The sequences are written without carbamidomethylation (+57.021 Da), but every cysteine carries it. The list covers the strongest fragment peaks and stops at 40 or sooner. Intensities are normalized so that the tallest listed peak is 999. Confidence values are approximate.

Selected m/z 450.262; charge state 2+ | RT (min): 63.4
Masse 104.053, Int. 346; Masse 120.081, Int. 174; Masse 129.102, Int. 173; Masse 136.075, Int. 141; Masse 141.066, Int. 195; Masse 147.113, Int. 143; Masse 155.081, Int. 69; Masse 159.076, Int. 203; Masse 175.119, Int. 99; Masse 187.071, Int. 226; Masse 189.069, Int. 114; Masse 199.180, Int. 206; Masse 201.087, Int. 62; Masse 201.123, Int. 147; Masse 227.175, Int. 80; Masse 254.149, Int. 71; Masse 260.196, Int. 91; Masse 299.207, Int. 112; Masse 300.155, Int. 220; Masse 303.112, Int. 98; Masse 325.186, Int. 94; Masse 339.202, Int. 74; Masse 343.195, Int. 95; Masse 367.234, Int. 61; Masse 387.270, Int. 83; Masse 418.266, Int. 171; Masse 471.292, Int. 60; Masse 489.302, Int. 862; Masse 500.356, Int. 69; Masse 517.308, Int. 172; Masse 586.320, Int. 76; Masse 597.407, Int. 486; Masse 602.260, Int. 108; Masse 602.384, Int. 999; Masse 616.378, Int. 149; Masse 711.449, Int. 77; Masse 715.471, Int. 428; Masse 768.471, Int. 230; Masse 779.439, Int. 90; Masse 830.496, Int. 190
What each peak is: 597.407 [y5] | 104.053 [imm M] | 768.471 [y7] | 189.069 [b2] | 299.207 [y5++] | 175.119 [y1] | 303.112 [b3] | 325.186 [int NPI] | 387.270 [y3] | 711.449 [y6] | 500.356 [y4]
Call: MGNPILVR (confidence 99%)
PTMs: none | Formula: C39H70N12O10S | Explained intensity: 24% | Bond coverage: 6 of 7 | Observed mass: 898.509 Da | Residues whose order the peaks leave open: L6-V7

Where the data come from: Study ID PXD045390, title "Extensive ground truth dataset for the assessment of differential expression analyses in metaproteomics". Protein cleavage by trypsin. Tandem mass spectra were obtained on Orbitrap Exploris 480 by means of HCD fragmentation.